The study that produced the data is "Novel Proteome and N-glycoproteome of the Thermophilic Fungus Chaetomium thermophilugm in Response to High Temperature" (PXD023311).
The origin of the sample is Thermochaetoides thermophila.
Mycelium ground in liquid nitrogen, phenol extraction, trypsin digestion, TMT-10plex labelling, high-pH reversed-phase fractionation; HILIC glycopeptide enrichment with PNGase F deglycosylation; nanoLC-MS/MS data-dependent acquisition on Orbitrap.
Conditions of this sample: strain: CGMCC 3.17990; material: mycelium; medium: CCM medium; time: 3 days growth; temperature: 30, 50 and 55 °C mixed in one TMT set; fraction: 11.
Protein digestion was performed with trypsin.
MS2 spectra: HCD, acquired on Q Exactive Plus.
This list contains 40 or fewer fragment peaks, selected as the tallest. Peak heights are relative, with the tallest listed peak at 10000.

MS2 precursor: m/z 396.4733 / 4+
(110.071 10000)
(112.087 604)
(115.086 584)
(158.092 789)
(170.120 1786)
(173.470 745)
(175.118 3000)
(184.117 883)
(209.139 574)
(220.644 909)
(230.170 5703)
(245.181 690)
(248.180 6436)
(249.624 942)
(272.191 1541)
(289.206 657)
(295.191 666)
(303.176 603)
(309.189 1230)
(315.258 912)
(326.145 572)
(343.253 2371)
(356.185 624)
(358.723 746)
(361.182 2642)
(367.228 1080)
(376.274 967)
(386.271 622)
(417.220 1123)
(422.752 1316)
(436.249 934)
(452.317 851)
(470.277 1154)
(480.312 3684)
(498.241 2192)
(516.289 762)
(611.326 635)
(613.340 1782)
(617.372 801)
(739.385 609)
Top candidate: (tmt)-LHHVQQLHGER
Conf.: very high
Close rivals: -
Calculated mass: 1581.8691 Da; Precursor error: -3.2 ppm; Bonds covered: 9 of 10; Observed mass: 1581.864 Da
Peak assignments: {"110.071": "imm H", "112.087": "imm R-NH3", "158.092": "y1-NH3", "175.118": "y1", "230.170": "intact tag", "249.624": "y4^2", "309.189": "b3^2", "315.258": "a1", "343.253": "b1", "358.723": "b4^2", "361.182": "y3", "422.752": "b5^2", "452.317": "a2", "480.312": "b2", "498.241": "y4", "611.326": "y5", "617.372": "b3", "739.385": "y6"}